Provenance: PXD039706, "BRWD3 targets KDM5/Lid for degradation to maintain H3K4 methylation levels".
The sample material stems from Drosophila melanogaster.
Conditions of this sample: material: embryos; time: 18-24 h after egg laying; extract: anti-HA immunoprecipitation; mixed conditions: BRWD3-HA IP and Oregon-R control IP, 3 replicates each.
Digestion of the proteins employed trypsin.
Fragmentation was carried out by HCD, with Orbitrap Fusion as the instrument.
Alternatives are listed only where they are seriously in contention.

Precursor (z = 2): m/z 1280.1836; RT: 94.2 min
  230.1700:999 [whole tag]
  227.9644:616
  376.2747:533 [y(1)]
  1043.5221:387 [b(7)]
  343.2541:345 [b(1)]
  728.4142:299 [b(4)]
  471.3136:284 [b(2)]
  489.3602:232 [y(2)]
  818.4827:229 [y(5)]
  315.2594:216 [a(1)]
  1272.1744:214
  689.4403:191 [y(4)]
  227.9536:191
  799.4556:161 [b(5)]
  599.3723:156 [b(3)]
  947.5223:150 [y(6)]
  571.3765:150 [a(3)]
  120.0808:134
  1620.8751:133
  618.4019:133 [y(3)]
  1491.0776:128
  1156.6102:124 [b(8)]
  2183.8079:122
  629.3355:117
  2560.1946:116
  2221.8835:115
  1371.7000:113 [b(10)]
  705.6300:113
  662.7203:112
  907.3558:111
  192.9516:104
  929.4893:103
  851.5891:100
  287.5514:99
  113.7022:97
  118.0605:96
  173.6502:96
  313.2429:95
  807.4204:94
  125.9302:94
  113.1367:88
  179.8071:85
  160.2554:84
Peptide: (+229.16)-LQQEAEN(+0.98)ITNQLEEAELK(+229.16) (fairly high, 85%)
PTMs: a TMT 6/10/11-plex tag on the N-terminus, deamidation on N7 and a TMT 6/10/11-plex tag on K18 | Elemental formula: C104[13C]8H185N25[15N]2O40 | Explained intensity: 58% | Backbone bonds with an ion: 14 of 17 | Neutral mass: 2558.353 Da | Order not fixed by the main ion series: E6-N7, T9-N10, Q11-L12